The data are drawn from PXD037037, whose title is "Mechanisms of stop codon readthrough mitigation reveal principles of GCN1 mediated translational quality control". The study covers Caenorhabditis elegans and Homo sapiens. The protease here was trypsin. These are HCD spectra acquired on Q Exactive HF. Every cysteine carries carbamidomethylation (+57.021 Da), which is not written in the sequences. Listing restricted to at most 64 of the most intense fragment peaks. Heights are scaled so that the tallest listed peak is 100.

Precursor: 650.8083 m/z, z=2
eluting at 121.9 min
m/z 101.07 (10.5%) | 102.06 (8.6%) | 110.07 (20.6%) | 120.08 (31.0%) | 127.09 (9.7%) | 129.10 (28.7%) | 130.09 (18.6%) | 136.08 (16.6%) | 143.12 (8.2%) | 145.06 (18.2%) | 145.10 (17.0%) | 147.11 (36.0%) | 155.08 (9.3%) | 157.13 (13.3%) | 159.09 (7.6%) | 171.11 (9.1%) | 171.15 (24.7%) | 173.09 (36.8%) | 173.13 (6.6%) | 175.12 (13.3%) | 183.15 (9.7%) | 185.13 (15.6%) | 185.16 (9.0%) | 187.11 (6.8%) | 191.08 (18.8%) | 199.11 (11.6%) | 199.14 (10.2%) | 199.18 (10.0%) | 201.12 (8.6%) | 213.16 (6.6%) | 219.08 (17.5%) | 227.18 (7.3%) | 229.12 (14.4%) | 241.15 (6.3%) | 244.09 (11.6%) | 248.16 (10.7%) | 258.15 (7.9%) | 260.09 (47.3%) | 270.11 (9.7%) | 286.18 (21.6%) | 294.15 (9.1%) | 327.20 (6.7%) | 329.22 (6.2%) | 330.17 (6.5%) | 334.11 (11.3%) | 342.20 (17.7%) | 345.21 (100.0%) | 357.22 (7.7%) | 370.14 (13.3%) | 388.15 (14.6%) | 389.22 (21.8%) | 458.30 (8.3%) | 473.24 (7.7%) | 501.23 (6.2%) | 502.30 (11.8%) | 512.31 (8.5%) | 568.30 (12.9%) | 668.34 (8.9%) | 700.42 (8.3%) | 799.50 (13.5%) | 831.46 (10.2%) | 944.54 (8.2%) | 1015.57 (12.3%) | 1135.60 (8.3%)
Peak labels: {"101.07": "imm(Q)", "120.08": "imm(F)", "129.10": "y1-H2O", "130.09": "y1-NH3", "147.11": "y1", "155.08": "b2-CH4SO", "159.09": "imm(W)", "191.08": "a2", "219.08": "b2", "270.11": "b3-CH4SO", "294.15": "y2", "329.22": "y3-CH4SO", "334.11": "b3", "668.34": "y5"}
Peptide: M[Oxidation]ADWLFQVM[Oxidation]K
Assignment confidence: 99%
Modifications: oxidation on M1 and oxidation on M9
Elemental formula: C59H89N13O16S2
Monoisotopic mass: 1299.5992 Da
Precursor mass error: +2.2 ppm
Matched intensity: 24%
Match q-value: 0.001
Protein: SPARC (ost-1, P34714)
Position in protein: 153-162
Taxon: Caenorhabditis elegans
Neutral mass: 1299.602 Da
Residues whose order the peaks leave open: M1-A2, W4-L5, F6-V8
Probable second peptide in the scan: TAIAIDTIINQK, 2+, precursor 650.88. Ions: b2 173.09, b3 286.18, b4 357.22, y3 389.22, y4 502.30, y7 831.46, y8 944.54, y9 1015.57